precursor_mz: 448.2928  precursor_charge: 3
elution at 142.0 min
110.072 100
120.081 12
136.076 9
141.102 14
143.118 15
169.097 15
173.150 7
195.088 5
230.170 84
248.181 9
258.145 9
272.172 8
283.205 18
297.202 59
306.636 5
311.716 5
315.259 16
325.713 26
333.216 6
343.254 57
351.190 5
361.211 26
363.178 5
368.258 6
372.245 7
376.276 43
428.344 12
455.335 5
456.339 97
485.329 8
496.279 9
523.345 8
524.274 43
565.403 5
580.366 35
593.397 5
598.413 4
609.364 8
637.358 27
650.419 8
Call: (+229.16)-LLHGIGFK(+229.16)
Match probability: 0.99
Modifications: a TMT 6/10/11-plex tag on the N-terminus and a TMT 6/10/11-plex tag on K8
Chemical formula: C59[13C]8H109N13[15N]2O13
Error: +2.0 ppm
Matched intensity: 68%
Backbone bonds with an ion: 7 of 7
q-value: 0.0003
Explained peaks: 110.072 is imm(H) | 120.081 is imm(F) | 195.088 is int HG | 230.170 is cleaved tag | 297.202 is b3²⁺ | 315.259 is a1 | 325.713 is b4²⁺ | 343.254 is b1 | 376.276 is y1 | 428.344 is a2 | 456.339 is b2 | 523.345 is y2 | 565.403 is a3 | 580.366 is y3 | 593.397 is b3 | 650.419 is b4

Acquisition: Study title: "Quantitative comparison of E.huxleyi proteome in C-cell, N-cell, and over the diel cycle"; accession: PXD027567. The sample was prepared from Emiliania huxleyi. Quantitative TMT proteomics of whole-cell Emiliania huxleyi proteome over a 24 hour light/dark cycle, and comparing calcifying C-cells with non-calcifying N-cells. The design samples time points across the diel cycle. Digestion was done with trypsin. The instrument was Q Exactive HF, and the fragmentation method was HCD.